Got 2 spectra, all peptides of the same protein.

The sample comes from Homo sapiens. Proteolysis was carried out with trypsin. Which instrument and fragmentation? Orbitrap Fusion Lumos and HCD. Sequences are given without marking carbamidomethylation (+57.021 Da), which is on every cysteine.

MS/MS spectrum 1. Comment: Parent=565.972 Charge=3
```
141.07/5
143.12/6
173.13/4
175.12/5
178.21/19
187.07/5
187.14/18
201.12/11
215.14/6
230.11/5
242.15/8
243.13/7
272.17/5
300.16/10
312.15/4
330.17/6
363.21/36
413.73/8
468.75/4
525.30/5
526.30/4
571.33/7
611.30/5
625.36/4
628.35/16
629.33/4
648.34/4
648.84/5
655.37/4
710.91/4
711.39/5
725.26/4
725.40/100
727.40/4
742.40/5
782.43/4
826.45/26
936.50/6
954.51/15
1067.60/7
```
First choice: ADLESLLQTPGGK(gg)PR, confident, 99%
Ion assignments: 175.12 (y1 +R); 272.17 (y2 +P); 571.33 (y4 +GK(gg)); 628.35 (y5 +G); 725.40 (y6 +P); 363.21 (y6++); 826.45 (y7 +T); 413.73 (y7++); 954.51 (y8 +Q); 1067.60 (y9 +L); 187.07 (b2 +AD); 300.16 (b3 +L); 742.40 (b7); 936.50 (y8-H2O); 468.75 (y8-H2O++); 525.30 (y9-H2O++); 625.36 (y11-H2O++); 611.30 (b6-H2O); 173.13 (internal-SL-CO); 201.12 (internal-SL); 215.14 (internal-LE-CO); 230.11 (internal-QT); 242.15 (internal-LQ); 243.13 (internal-LE); 312.15 (internal-LES-H2O); 330.17 (internal-LES)

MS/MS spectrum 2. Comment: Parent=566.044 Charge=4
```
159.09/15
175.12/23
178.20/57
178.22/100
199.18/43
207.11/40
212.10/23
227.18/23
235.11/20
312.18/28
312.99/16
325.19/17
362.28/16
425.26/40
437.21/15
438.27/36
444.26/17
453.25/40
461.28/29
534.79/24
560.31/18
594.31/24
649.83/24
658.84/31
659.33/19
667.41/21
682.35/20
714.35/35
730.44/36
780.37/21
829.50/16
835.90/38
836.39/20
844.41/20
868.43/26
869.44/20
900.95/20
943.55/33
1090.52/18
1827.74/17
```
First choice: ILSFIQDQEEDYLK(gg)LHR, confident, 99%
Ion assignments: 175.12 (y1 +R); 312.18 (y2 +H); 425.26 (y3 +L); 667.41 (y4 +K(gg)); 943.55 (y6 +YL); 594.31 (y8++ +ED); 658.84 (y9++ +E); 780.37 (y11++ +DQ); 844.41 (y12++ +Q); 900.95 (y13++ +I); 227.18 (b2 +IL); 461.28 (b4 +SF); 649.83 (y9-H2O++); 714.35 (y10-NH3++); 835.90 (y12-NH3++); 199.18 (a2); 207.11 (internal-SF-CO); 235.11 (internal-SF)

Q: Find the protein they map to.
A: Condensin-2 complex subunit G2 (NCAPG2, Q86XI2).

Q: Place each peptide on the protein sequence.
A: ADLESLLQTPGGKPR (797-811), ILSFIQDQEEDYLKLHR (858-874).

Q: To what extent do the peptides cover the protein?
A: 32 of 1143 residues; coverage 3%.